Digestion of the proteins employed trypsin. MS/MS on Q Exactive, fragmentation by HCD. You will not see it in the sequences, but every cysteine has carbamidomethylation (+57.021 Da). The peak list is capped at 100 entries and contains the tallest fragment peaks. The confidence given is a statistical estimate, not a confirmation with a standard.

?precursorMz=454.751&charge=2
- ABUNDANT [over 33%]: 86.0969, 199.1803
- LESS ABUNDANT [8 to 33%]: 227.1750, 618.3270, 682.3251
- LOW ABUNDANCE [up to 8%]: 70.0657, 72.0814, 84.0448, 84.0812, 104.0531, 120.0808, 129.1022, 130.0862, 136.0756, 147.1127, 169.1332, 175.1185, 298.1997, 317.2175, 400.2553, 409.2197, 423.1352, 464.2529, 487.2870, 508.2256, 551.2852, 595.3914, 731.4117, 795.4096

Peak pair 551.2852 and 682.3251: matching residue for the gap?
The peaks are 131.0399 apart, matching methionine (M) with residue mass 131.0405.

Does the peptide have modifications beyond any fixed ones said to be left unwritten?
Yes, the peptide has oxidation on M5.

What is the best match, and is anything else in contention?
* LLMSM[Oxidation]GLK [99%]

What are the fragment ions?
mz,ion
86.0969,imm. L/I
199.1803,a2
618.3270,y6-64
682.3251,y6
227.1750,b2
129.1022,y1-18
551.2852,y5
487.2870,y5-64
104.0531,imm. M
731.4117,y7-64
795.4096,y7
84.0812,imm. K-17
147.1127,y1
317.2175,y3
400.2553,y4-64
130.0862,y1-17
464.2529,y4
423.1352,MSM[Oxidation]G internal

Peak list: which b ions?
b2.

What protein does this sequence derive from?
Malic protein NAD-binding protein (Cthe_0344, A3DCA3, Acetivibrio thermocellus), residues 202 to 209.

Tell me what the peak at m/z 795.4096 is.
The peak at m/z 795.4096 is y7: the last 7 residues (LMSMGLK), charge 1+.